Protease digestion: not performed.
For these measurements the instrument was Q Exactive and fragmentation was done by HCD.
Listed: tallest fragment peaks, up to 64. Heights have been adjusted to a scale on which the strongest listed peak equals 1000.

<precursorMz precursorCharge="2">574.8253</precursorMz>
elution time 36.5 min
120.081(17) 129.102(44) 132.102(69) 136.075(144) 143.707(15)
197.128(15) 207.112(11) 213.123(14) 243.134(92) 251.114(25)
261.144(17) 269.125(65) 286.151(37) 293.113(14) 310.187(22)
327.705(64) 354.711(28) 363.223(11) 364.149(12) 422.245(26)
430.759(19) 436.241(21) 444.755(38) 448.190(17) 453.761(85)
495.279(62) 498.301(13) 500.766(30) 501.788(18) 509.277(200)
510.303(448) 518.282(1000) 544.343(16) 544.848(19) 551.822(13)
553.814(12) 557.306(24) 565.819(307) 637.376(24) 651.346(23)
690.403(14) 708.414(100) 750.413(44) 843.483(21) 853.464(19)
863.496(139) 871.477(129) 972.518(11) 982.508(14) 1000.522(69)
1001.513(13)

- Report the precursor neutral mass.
  (m/z − 1.00728) × 2 = 1147.636 Da.

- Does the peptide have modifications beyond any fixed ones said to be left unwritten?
  Modifications to report: none.

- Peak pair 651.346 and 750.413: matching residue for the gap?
  The residue matching the gap of 99.067 is valine (V), residue mass 99.068.

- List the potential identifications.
  ERLVRAYEL (99%)

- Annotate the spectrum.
  y1 at 132.102, Imm-Y at 136.075, y2-H2O at 243.134, y2 at 261.144, b2-NH3 at 269.125, b2 at 286.151, int YE at 293.113, b5++ at 327.705, b6-NH3++ at 354.711, b6++ at 363.223, int AYE at 364.149, b7-NH3++ at 436.241, b7++ at 444.755, b4 at 498.301, b8-NH3++ at 500.766, y8-NH3++ at 501.788, b8++ at 509.277, y8++ at 510.303, precursor-H2O++ at 565.819, b5-NH3 at 637.376, y5 at 651.346, b6-NH3 at 708.414, y6 at 750.413, y7 at 863.496, b7-NH3 at 871.477, b8-NH3 at 1000.522

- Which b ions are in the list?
  b2, b4, b5, b6, b7 and b8.

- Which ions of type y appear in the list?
  y1, y2, y5, y6, y7 and y8.